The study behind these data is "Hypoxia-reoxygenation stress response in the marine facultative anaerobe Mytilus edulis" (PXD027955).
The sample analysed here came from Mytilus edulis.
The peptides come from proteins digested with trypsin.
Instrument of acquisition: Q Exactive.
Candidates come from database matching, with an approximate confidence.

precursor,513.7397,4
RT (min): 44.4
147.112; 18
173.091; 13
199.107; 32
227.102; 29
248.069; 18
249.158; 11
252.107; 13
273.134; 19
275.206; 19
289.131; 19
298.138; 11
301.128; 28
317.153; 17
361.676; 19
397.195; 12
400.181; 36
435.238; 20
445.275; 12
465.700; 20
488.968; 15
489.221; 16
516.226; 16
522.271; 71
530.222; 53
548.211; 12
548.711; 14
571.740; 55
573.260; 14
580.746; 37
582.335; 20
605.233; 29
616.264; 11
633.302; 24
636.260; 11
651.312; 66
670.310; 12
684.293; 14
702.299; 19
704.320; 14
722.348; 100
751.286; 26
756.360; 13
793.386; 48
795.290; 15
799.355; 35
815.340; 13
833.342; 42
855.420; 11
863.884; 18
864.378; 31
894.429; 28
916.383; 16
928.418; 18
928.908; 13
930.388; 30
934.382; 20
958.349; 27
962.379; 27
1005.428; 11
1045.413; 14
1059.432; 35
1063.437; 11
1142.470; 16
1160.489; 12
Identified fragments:
ion	m/z
y_1 +K	147.112
y_2 +K	275.206
y_3 +C(cam)	435.238
y_4 +S	522.271
y_5 +E	651.312
y_6 +A	722.348
y_6(2+)	361.676
y_7 +A	793.386
y_7(2+)	397.195
y_8 +T	894.429
y_15(2+)	863.884
y_16(2+) +E	928.418
y_17(4+) +P	488.968
y_5-H2O	633.302
y_5-H2O(2+)	317.153
internal-PEA	298.138
internal-PEATRD	670.310
y_17(4+) isotope	489.221
y_15(2+) isotope	864.378
Proposed peptides:
1. VPEATRDEMETAAESC(cam)KK, near certain, 99%
Precursor error: -0.1 ppm; Matched intensity: 37%; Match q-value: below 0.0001